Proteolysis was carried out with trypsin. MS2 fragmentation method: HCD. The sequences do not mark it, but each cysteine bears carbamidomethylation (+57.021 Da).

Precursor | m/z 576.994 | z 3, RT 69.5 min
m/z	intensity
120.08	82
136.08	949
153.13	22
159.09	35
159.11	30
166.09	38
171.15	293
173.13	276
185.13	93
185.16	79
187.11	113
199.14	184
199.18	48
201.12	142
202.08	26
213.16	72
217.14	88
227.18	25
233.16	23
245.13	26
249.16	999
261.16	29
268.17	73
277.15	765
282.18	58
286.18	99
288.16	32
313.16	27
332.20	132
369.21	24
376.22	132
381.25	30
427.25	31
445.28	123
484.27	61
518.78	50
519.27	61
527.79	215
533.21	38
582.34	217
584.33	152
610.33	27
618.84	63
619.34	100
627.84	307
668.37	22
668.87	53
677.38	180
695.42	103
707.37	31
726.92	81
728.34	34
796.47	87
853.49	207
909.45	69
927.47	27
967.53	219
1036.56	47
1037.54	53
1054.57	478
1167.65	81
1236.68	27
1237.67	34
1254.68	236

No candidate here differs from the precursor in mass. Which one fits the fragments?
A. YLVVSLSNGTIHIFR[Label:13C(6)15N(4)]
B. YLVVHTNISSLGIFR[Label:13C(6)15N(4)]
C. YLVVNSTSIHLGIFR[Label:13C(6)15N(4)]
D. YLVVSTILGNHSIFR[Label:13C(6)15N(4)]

(A)
Matching the b and y ions to the spectrum gives 20 for A, 9 for B, 9 for C and 11 for D.

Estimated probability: 99%
Marked peaks: y1 = 185.13 | y2 = 332.20 | y3 = 445.28 | y4 = 582.34 | y5 = 695.42 | y6 = 796.47 | y7 = 853.49 | y7^2+ = 427.25 | y8 = 967.53 | y8^2+ = 484.27 | y9 = 1054.57 | y9^2+ = 527.79 | y10 = 1167.65 | y10^2+ = 584.33 | y11 = 1254.68 | y11^2+ = 627.84 | y12^2+ = 677.38 | y13^2+ = 726.92 | b2 = 277.15 | b3 = 376.22 | y9-H2O = 1036.56 | y9-NH3 = 1037.54 | y9-H2O^2+ = 518.78 | y9-NH3^2+ = 519.27 | y11-H2O = 1236.68 | y11-H2O^2+ = 618.84 | y11-NH3^2+ = 619.34 | y12-H2O^2+ = 668.37 | y12-NH3^2+ = 668.87 | a2 = 249.16 | internal VS-CO = 159.11 | internal VV-CO = 171.15 | internal SL-CO = 173.13 | internal LV-CO = 185.16 | internal VS = 187.11 | internal VV = 199.14 | internal SL = 201.12 | internal SN = 202.08 | internal LV = 213.16 | internal IF-CO = 233.16 | internal IF = 261.16 | internal VVS-H2O = 268.17 | internal VVS = 286.18 | internal SLS = 288.16 | Imm-F = 120.08 | Imm-Y = 136.08 | y11-H2O isotope = 1237.67